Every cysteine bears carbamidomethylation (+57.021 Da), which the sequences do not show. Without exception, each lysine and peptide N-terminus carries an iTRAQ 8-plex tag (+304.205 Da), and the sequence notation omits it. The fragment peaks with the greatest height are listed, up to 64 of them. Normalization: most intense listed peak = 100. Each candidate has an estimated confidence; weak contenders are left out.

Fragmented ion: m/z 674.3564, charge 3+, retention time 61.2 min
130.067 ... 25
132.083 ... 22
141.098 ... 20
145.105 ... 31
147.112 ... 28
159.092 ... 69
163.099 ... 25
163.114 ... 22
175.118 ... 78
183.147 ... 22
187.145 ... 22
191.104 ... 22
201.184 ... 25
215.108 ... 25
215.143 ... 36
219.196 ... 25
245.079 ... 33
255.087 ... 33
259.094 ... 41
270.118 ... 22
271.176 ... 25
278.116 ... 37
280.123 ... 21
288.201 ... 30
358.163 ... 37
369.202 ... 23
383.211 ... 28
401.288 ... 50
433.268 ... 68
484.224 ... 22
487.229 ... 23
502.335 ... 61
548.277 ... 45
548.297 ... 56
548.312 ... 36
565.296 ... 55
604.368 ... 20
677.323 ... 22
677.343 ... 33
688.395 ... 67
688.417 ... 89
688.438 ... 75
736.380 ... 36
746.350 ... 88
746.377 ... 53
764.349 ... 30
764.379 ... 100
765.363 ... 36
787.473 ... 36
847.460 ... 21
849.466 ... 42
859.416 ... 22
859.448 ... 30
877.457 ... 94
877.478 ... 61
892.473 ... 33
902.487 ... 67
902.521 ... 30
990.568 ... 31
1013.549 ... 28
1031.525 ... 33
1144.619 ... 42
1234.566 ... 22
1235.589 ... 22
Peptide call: QDESLLEDVWTLLR (confidence 99%)
Formula: C83[13C]7H145N22[15N]O29; Monoisotopic mass: 2020.0784 Da; Precursor mass error: -15.3 ppm; Explained intensity: 46%; Cleavages seen: 12 of 13; Measured neutral mass: 2020.047 Da; Residues the ladder does not order: L6-E7
Peak annotations: y1 175.118, y2 288.201, y3 401.288, y4 502.335, y5 688.417, y6 787.473, y7 902.521, y9 1144.619, b1 433.268, b2 548.297, b3 677.343, b4 764.379, b5 877.457, y2-NH3 271.176, y8-H2O 1013.549, b4-H2O 746.350, b5-H2O 859.448, a4 736.380, a5 849.466, int(DE) 245.079, int(LED) 358.163, Imm-W 159.092

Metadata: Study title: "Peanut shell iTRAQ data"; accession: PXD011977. Source species: Arachis hypogaea. Conditions of this sample: run type: fraction series; material: shell; extract: high-pH reversed-phase peptide fraction; itraq channels: mixed treatment conditions. Enzymatic digestion was performed using trypsin. The experiment used TripleTOF 5600 as its mass spectrometer.